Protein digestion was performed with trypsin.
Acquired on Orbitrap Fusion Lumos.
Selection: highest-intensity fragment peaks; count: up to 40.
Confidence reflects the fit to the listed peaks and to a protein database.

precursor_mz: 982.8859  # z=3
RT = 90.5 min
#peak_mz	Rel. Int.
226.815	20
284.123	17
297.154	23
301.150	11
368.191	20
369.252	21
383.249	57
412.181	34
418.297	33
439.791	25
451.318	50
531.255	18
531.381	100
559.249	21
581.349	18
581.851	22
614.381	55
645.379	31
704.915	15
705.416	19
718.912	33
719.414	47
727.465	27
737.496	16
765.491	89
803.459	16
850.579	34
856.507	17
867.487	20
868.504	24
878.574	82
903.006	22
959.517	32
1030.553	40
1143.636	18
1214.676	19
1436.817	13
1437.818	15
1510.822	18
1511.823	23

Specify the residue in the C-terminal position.
The residue is lysine (K).

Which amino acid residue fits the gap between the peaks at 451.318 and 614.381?
Gap: 163.063 | Match: tyrosine (Y) | Residue mass: 163.063

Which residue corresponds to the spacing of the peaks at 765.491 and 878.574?
The difference is 113.083, which corresponds to leucine or isoleucine (L/I), residue mass 113.084.

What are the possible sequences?
[TMTpro]-LLPHIPADQFPAQALACELYK[TMTpro]
Estimated probability: 99%
Next best: none in contention

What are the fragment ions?
284.123 -> int(PAD) | 297.154 -> int(PAQ) | 368.191 -> int(PAQA) | 383.249 -> b4²⁺ | 412.181 -> int(PADQ) | 418.297 -> b1 | 439.791 -> b5²⁺ | 451.318 -> y1 | 531.381 -> b2 | 559.249 -> int(PADQF) | 581.349 -> b8²⁺ | 581.851 -> b8²⁺+i | 614.381 -> y2 | 645.379 -> b9²⁺ | 718.912 -> b10²⁺ | 719.414 -> b10²⁺+i | 727.465 -> y3 | 737.496 -> a4 | 765.491 -> b4 | 850.579 -> a5 | 856.507 -> y4 | 878.574 -> b5 | 959.517 -> y5 | 1030.553 -> y6 | 1143.636 -> y7 | 1214.676 -> y8 | 1436.817 -> b10 | 1437.818 -> b10+i | 1510.822 -> y11 | 1511.823 -> y11+i

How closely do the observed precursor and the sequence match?
Error in ppm: +0.8 (calculated m/z 982.8851).

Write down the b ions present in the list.
b1, b2, b4, b5, b8, b9 and b10.

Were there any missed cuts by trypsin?
The peptide contains none.